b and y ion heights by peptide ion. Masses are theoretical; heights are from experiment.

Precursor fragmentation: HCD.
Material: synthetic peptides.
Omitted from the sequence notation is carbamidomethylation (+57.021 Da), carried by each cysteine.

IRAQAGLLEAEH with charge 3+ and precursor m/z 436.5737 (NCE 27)
156.077 : 72 = y1; 178.582 : 1 = y3(2+); 235.148 : 6 = b4(2+); 243.103 : 1 = y4(2+); 270.192 : 2 = b2; 270.666 : 7 = b5(2+); 285.119 : 16 = y2; 299.177 : 14 = b6(2+); 299.645 : 30 = y5(2+); 341.230 : 2 = b3;
355.719 : 9 = b7(2+); 356.156 : 42 = y3; 412.261 : 1 = b8(2+); 469.288 : 18 = b4; 476.782 : 1 = b9(2+); 485.199 : 74 = y4; 540.325 : 9 = b5; 597.347 : 100 = b6; 597.815 : 1 = y11(2+); 598.283 : 58 = y5;
710.431 : 70 = b7; 768.389 : 5 = y7; 823.515 : 4 = b8; 839.426 : 1 = y8; 952.557 : 1 = b9

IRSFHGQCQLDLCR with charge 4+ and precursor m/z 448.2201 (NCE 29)
175.119 : 12 = y1; 270.192 : 1 = b2; 321.180 : 4 = b5(2+); 335.150 : 23 = y2; 349.690 : 6 = b6(2+); 357.224 : 2 = b3; 409.873 : 3 = b10(3+); 413.720 : 39 = b7(2+); 448.234 : 100 = y3; 493.735 : 31 = b8(2+);
504.293 : 2 = b4; 557.764 : 34 = b9(2+); 563.261 : 79 = y4; 614.306 : 4 = b10(2+); 641.352 : 13 = b5; 671.820 : 5 = b11(2+); 676.345 : 12 = y5; 698.373 : 7 = b6; 826.432 : 7 = b7

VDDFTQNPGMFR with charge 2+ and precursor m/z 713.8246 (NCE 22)
175.119 : 8 = y1; 215.103 : 11 = b2; 322.187 : 19 = y2; 330.130 : 29 = b3; 453.228 : 6 = y3; 475.729 : 4 = y8(2+); 477.198 : 13 = b4; 510.249 : 6 = y4; 549.263 : 7 = y9(2+); 578.246 : 11 = b5;
606.777 : 13 = y10(2+); 607.302 : 100 = y5; 664.290 : 7 = y11(2+); 706.304 : 15 = b6; 721.345 : 56 = y6; 820.347 : 29 = b7; 849.404 : 48 = y7; 917.400 : 2 = b8; 950.451 : 58 = y8; 974.421 : 2 = b9;
1097.520 : 12 = y9; 1105.462 : 5 = b10; 1212.547 : 14 = y10; 1252.530 : 3 = b11; 1327.574 : 7 = y11

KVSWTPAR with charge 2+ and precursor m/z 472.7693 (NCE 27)
175.119 : 3 = y1; 228.171 : 10 = b2; 315.203 : 3 = b3; 343.209 : 6 = y3; 444.257 : 11 = y4; 501.282 : 2 = b4; 602.330 : 1 = b5; 630.336 : 11 = y5; 717.368 : 100 = y6; 770.420 : 1 = b7;
816.436 : 39 = y7

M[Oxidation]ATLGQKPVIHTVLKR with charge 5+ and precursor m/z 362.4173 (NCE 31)
175.119 : 100 = y1; 208.653 : 6 = y3(2+); 219.080 : 15 = b2; 251.829 : 8 = y6(3+); 258.187 : 4 = y4(2+); 303.214 : 44 = y2; 308.711 : 17 = y5(2+); 320.127 : 6 = b3; 354.898 : 12 = y9(3+); 377.240 : 63 = y6(2+);
416.298 : 66 = y3; 433.782 : 22 = y7(2+); 459.289 : 18 = y12(3+); 483.316 : 12 = y8(2+); 496.984 : 7 = y13(3+); 515.366 : 46 = y4; 531.843 : 53 = y9(2+); 595.890 : 12 = y10(2+); 616.414 : 85 = y5; 753.473 : 35 = y6;
866.557 : 12 = y7; 1062.678 : 10 = y9

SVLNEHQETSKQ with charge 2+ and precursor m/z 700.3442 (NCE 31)
147.076 : 59 = y1; 187.108 : 76 = b2; 275.171 : 31 = y2; 300.192 : 20 = b3; 362.203 : 22 = y3; 414.235 : 8 = b4; 429.209 : 3 = y7(2+); 463.251 : 21 = y4; 543.277 : 14 = b5; 550.752 : 26 = y9(2+);
592.294 : 15 = y5; 607.294 : 100 = y10(2+); 627.310 : 14 = b11(2+); 656.828 : 8 = y11(2+); 680.336 : 24 = b6; 720.352 : 19 = y6; 808.395 : 27 = b7; 857.411 : 45 = y7; 937.437 : 39 = b8; 986.454 : 18 = y8;
1038.485 : 36 = b9; 1100.497 : 43 = y9; 1125.517 : 34 = b10; 1213.581 : 27 = y10; 1253.612 : 21 = b11

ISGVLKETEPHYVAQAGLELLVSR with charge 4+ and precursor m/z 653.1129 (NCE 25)
175.119 : 5 = y1; 201.123 : 3 = b2; 237.655 : 5 = y4(2+); 262.151 : 23 = y2; 294.197 : 7 = y5(2+); 357.213 : 3 = b4; 358.719 : 5 = y6(2+); 361.219 : 65 = y3; 415.261 : 6 = y7(2+); 470.297 : 2 = b5;
474.303 : 72 = y4; 551.626 : 13 = b15(3+); 575.305 : 9 = b16(3+); 587.388 : 54 = y5; 594.312 : 16 = b17(3+); 594.656 : 14 = y16(3+); 596.322 : 2 = b11(2+); 632.007 : 8 = b18(3+); 675.021 : 8 = b19(3+); 677.854 : 3 = b12(2+);
712.716 : 4 = b20(3+); 716.430 : 46 = y6; 727.388 : 7 = b13(2+); 762.906 : 14 = b14(2+); 826.936 : 30 = b15(2+); 829.514 : 5 = y7; 862.454 : 16 = b16(2+); 886.536 : 5 = y8; 890.965 : 100 = b17(2+); 891.481 : 92 = y16(2+);
947.507 : 24 = b18(2+); 957.525 : 5 = b9; 1012.028 : 43 = b19(2+); 1068.570 : 11 = b20(2+)

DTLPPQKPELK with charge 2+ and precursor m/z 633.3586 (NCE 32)
147.113 : 6 = y1; 217.082 : 16 = b2; 260.197 : 11 = y2; 330.166 : 2 = b3; 420.253 : 13 = y7(2+); 427.219 : 1 = b4; 468.779 : 100 = y8(2+); 486.292 : 8 = y4; 525.321 : 4 = y9(2+); 575.845 : 1 = y10(2+);
614.387 : 4 = y5; 742.446 : 3 = y6; 839.499 : 23 = y7; 936.551 : 66 = y8; 1006.520 : 2 = b9; 1049.635 : 2 = y9; 1119.604 : 1 = b10

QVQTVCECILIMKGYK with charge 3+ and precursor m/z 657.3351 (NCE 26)
147.113 : 27 = y1; 228.134 : 10 = b2; 426.754 : 6 = y7(2+); 626.333 : 23 = y5; 627.833 : 9 = y10(2+); 707.848 : 100 = y11(2+); 739.417 : 34 = y6; 757.382 : 48 = y12(2+); 807.906 : 87 = y13(2+); 852.501 : 43 = y7;
871.936 : 53 = y14(2+); 965.585 : 10 = y8

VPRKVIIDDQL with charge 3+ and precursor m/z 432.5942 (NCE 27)
132.102 : 59 = y1; 197.128 : 17 = b2; 347.242 : 11 = b6(2+); 403.784 : 21 = b7(2+); 461.298 : 32 = b8(2+); 518.811 : 100 = b9(2+); 580.393 : 9 = b5; 582.840 : 62 = b10(2+); 693.477 : 11 = b6; 806.561 : 8 = b7